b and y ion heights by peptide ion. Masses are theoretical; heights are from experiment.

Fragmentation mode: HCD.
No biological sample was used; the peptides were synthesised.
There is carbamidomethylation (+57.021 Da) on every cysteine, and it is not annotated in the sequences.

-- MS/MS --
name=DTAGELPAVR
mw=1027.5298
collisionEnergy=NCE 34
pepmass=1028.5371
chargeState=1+
|Ion m/z|Intensity|label|
|:---|:---|:---|
|175.119|52|y1|
|217.082|2|b2|
|274.187|5|y2|
|288.119|3|b3|
|345.140|10|b4|
|345.224|2|y3|
|442.277|34|y4|
|474.183|31|b5|
|555.361|69|y5|
|587.267|13|b6|
|684.320|2|b7|
|755.357|4|b8|
|812.462|5|y8|
|854.425|2|b9|
|913.510|100|y9|

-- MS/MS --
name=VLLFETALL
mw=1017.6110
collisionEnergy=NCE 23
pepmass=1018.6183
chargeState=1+
|Ion m/z|Intensity|label|
|:---|:---|:---|
|213.160|3|b2|
|245.186|3|y2|
|326.244|11|b3|
|417.271|3|y4|
|473.312|6|b4|
|546.313|6|y5|
|602.355|18|b5|
|693.382|6|y6|
|703.403|17|b6|
|774.440|100|b7|
|806.466|3|y7|
|887.524|66|b8|

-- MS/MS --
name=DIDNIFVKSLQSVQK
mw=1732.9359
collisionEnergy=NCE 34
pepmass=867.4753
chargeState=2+
|Ion m/z|Intensity|label|
|:---|:---|:---|
|147.113|41|y1|
|229.118|85|b2|
|275.171|34|y2|
|344.145|52|b3|
|374.240|16|y3|
|458.188|100|b4|
|461.272|39|y4|
|571.272|53|b5|
|582.343|14|y10²⁺|
|589.330|24|y5|
|695.906|7|y12²⁺|
|702.414|22|y6|
|718.341|15|b6|
|753.420|7|y13²⁺|
|789.446|62|y7|
|817.409|9|b7|
|917.541|72|y8|
|1016.610|35|y9|
|1145.620|9|b10|
|1163.678|76|y10|
|1276.762|10|y11|
|1390.805|6|y12|

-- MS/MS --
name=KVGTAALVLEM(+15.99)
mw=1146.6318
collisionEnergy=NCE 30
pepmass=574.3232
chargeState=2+
|Ion m/z|Intensity|label|
|:---|:---|:---|
|166.053|100|y1|
|228.171|2|b2|
|285.192|1|b3|
|295.096|39|y2|
|370.737|4|b8²⁺|
|386.240|4|b4|
|408.180|28|y3|
|457.277|4|b5|
|507.248|9|y4|
|528.314|9|b6|
|620.332|2|y5|
|641.398|26|b7|
|740.466|56|b8|
|853.551|37|b9|
|982.593|25|b10|

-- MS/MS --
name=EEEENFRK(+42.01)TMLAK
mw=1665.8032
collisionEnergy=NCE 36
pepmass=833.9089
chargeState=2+
|Ion m/z|Intensity|label|
|:---|:---|:---|
|147.113|81|y1|
|218.150|100|y2|
|259.092|44|b2|
|331.234|16|y3|
|1150.640|16|y9|
|1205.543|20|b9|
|1336.584|59|b10|
|1520.705|18|b12|

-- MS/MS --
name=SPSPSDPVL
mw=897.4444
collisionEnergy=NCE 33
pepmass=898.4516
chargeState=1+
|Ion m/z|Intensity|label|
|:---|:---|:---|
|185.092|59|b2|
|231.170|9|y2|
|272.124|40|b3|
|328.223|84|y3|
|369.177|13|b4|
|443.250|19|y4|
|456.209|14|b5|
|530.282|2|y5|
|571.236|100|b6|
|627.335|66|y6|
|668.289|4|b7|
|714.367|9|y7|
|767.357|17|b8|
|811.420|6|y8|

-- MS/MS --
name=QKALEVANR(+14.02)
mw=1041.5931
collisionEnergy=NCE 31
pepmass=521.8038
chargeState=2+
|Ion m/z|Intensity|label|
|:---|:---|:---|
|189.135|6|y1|
|221.145|1|b4²⁺|
|257.161|3|b2|
|303.178|4|y2|
|328.198|9|b3|
|374.215|24|y3|
|441.282|1|b4|
|457.775|11|y8²⁺|
|473.283|39|y4|
|602.326|56|y5|
|715.410|45|y6|
|786.447|100|y7|
|914.542|2|y8|

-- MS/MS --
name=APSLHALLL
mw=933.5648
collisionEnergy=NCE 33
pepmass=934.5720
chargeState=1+
|Ion m/z|Intensity|label|
|:---|:---|:---|
|169.097|5|b2|
|256.129|12|b3|
|369.213|8|b4|
|506.272|82|b5|
|566.366|22|y5|
|577.309|100|b6|
|679.450|3|y6|
|690.393|87|b7|
|803.477|42|b8|

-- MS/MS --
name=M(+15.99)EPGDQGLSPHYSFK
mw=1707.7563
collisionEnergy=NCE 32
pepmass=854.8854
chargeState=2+
|Ion m/z|Intensity|label|
|:---|:---|:---|
|147.113|8|y1|
|277.085|19|b2|
|294.181|10|y2|
|374.138|2|b3|
|381.213|20|y3|
|544.277|20|y4|
|546.186|2|b5|
|639.809|1|y11²⁺|
|668.320|5|y12²⁺|
|681.336|11|y5|
|716.846|100|y13²⁺|
|778.388|50|y6|
|865.420|30|y7|
|978.504|9|y8|
|1035.526|31|y9|
|1163.584|11|y10|
|1278.611|7|y11|
|1335.633|13|y12|
|1432.686|38|y13|

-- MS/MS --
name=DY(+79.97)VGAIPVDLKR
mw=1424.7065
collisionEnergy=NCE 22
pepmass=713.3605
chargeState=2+
|Ion m/z|Intensity|label|
|:---|:---|:---|
|175.119|2|y1|
|303.214|2|y2|
|359.064|12|b2|
|416.298|5|y3|
|458.132|12|b3|
|484.798|1|y9²⁺|
|515.154|4|b4|
|531.325|3|y4|
|534.332|8|y10²⁺|
|586.191|24|b5|
|630.393|1|y5|
|655.847|10|y11²⁺|
|699.275|41|b6|
|727.446|100|y6|
|840.530|12|y7|
|895.396|2|b8|
|911.567|3|y8|
|968.589|19|y9|
|1010.423|2|b9|
|1067.657|4|y10|
|1123.507|1|b10|
|1251.602|1|b11|

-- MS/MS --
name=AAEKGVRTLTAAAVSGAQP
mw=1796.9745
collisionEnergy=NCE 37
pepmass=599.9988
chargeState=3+
|Ion m/z|Intensity|label|
|:---|:---|:---|
|116.071|99|y1|
|143.081|11|b2|
|244.129|8|y2|
|272.124|4|b3|
|315.166|5|y3|
|400.219|2|b4|
|457.241|2|b5|
|463.775|2|b9²⁺|
|514.298|11|b10²⁺|
|549.817|28|b11²⁺|
|556.309|2|b6|
|585.336|74|b12²⁺|
|620.854|100|b13²⁺|
|670.388|11|b14²⁺|
|671.378|2|y14²⁺|
|712.410|2|b7|
|713.904|4|b15²⁺|
|742.415|6|b16²⁺|
|777.934|1|b17²⁺|
|813.458|1|b8|
|926.542|2|b9|
|1027.589|4|b10|
|1098.627|6|b11|
|1169.664|8|b12|
|1240.701|18|b13|
|1339.769|3|b14|
|1526.865|1|y16|
|1554.860|2|b17|

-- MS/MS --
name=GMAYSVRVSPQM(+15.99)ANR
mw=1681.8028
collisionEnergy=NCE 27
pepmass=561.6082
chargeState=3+
|Ion m/z|Intensity|label|
|:---|:---|:---|
|175.119|1|y1|
|189.069|20|b2|
|260.106|12|b3|
|360.199|1|y3|
|366.677|6|y6²⁺|
|410.193|2|y7²⁺|
|507.234|3|y4|
|537.777|4|y9²⁺|
|587.311|10|y10²⁺|
|630.828|50|y11²⁺|
|635.293|1|y5|
|712.359|61|y12²⁺|
|732.346|6|y6|
|747.878|100|y13²⁺|
|819.378|1|y7|
|864.440|1|b8|
|918.446|1|y8|
|951.472|3|b9|

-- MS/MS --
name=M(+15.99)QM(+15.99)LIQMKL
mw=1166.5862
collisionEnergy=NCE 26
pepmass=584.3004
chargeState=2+
|Ion m/z|Intensity|label|
|:---|:---|:---|
|132.102|36|y1|
|260.197|100|y2|
|276.101|55|b2|
|391.237|55|y3|
|423.137|55|b3|
|510.783|27|y8²⁺|
|519.296|82|y4|
|536.221|36|b4|
|632.380|45|y5|
|649.305|73|b5|
|745.464|45|y6|
|777.363|45|b6|
|892.499|82|y7|
|908.404|73|b7|